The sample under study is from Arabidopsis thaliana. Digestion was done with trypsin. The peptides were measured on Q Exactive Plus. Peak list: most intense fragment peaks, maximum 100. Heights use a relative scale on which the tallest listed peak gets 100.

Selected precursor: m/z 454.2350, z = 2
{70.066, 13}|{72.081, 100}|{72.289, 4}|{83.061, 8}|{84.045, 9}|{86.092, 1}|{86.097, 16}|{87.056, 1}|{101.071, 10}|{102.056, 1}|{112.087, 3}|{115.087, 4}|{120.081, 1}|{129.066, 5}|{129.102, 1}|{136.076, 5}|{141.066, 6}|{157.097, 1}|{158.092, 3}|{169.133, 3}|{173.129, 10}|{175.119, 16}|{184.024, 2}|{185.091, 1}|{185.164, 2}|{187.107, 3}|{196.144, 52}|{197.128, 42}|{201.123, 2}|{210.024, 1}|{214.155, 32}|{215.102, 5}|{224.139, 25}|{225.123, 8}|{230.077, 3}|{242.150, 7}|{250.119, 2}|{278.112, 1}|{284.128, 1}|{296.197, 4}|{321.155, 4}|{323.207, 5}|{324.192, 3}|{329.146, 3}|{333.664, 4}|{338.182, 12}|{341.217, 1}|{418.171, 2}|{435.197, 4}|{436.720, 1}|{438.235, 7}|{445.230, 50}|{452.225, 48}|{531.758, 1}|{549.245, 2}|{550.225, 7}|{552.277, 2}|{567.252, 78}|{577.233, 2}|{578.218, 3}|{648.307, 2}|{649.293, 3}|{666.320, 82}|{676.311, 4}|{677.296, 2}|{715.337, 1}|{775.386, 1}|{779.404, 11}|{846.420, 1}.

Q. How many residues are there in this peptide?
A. Number of residues: 7.

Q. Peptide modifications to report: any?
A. No, none.

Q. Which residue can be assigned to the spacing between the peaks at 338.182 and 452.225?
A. The spacing of 114.043 matches asparagine (N), whose residue mass is 114.043.

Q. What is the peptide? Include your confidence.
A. QLVDNYR
P(correct): 0.99

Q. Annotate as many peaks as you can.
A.
- Imm-V, 72.081
- Imm-Q-NH3, 84.045
- Imm-L/I, 86.097
- Imm-N, 87.056
- a1, 101.071
- Imm-R-NH3, 112.087
- Imm-Y, 136.076
- y1-NH3, 158.092
- y1, 175.119
- internal-VD-CO, 187.107
- a2, 214.155
- internal-VD, 215.102
- b2-H2O, 224.139
- b2-NH3, 225.123
- internal-DN, 230.077
- b2, 242.150
- internal-NY-CO, 250.119
- internal-NY, 278.112
- y4(2+), 284.128
- y2-NH3, 321.155
- b3-H2O, 323.207
- b3-NH3, 324.192
- internal-VDN, 329.146
- y5(2+), 333.664
- y2, 338.182
- b3, 341.217
- y3-NH3, 435.197
- b4-H2O, 438.235
- prec-H2O(2+), 445.230
- y3, 452.225
- y4-H2O, 549.245
- y4-NH3, 550.225
- b5-H2O, 552.277
- y4, 567.252
- y5-H2O, 648.307
- y5-NH3, 649.293
- y5, 666.320
- b6-H2O, 715.337
- y6, 779.404

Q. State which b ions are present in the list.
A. b2 and b3.

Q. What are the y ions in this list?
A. y1, y2, y3, y4, y5 and y6.

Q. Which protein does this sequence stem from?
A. Protein argonaute 1 (AGO1, O04379), residues 231 to 237 (other genes whose proteins hold it: 2).